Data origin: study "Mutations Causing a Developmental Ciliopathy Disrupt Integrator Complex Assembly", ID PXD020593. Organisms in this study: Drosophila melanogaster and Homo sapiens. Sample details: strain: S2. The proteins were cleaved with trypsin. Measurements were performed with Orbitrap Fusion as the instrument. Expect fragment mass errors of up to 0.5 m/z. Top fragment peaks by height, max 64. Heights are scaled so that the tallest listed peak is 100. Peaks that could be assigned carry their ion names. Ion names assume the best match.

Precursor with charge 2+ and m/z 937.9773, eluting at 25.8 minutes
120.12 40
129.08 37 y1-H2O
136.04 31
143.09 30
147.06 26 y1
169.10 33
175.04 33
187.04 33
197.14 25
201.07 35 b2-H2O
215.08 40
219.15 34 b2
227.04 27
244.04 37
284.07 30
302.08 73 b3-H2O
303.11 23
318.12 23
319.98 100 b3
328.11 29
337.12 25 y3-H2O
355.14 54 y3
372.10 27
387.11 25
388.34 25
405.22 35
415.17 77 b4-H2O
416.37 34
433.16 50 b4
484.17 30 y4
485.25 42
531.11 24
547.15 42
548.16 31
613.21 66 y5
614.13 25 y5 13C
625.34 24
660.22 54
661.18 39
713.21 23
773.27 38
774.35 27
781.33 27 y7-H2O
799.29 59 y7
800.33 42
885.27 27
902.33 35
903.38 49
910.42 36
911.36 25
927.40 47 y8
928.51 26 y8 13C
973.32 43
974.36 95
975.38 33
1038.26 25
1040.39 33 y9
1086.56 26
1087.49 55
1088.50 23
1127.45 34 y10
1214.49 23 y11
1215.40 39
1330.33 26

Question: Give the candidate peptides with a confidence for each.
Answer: FATIIDSSLQSVEEHAK - firm

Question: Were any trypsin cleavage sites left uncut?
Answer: No missed sites.

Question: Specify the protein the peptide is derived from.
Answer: Kinesin-like protein Klp61F (Klp61F, P46863, Drosophila melanogaster), residues 669 to 685.